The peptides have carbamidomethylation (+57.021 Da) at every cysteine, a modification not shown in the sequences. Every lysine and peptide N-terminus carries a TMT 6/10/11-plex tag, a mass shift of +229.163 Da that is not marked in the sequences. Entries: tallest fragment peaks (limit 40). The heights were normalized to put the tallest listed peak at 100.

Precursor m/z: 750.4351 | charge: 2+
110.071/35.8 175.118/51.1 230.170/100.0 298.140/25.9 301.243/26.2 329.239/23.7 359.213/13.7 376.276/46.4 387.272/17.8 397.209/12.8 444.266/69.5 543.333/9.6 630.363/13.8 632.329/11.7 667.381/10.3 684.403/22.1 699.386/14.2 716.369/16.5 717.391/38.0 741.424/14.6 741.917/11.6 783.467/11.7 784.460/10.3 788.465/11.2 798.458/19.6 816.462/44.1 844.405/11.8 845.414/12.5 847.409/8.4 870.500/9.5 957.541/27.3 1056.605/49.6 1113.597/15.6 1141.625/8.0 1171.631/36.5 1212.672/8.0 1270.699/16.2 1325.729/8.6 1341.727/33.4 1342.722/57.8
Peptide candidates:
* VDVSSVPAEVLR (0.99)
Modifications: only the fixed ones
Chemical formula: C63[13C]4H115N16[15N]O21
Matched intensity: 71%
Precursor neutral mass: 1498.856 Da
Order not shown by the fragments: P7-E9
Ion assignments: 230.17 = intact tag, 444.27 = b2, 175.12 = y1, 1056.61 = y10, 816.46 = b6, 717.39 = b5, 1171.63 = y11, 957.54 = y9, 301.24 = a1, 298.14 = int. PAE, 329.24 = b1, 684.40 = y6, 798.46 = b6-H2O, 387.27 = y3, 1113.60 = b9, 741.42 = prec-H2O++, 699.39 = b5-H2O, 630.36 = b4, 397.21 = int. VPAE, 783.47 = y7, 741.92 = prec-NH3++, 788.47 = a6, 667.38 = y6-NH3, 543.33 = b3, 870.50 = y8, 1325.73 = b11, 1212.67 = b10

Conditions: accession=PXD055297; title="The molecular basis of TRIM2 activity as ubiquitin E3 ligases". Species listed for the study: Homo sapiens and Mus musculus. Proteins were digested with trypsin. Fragment ions were generated by HCD.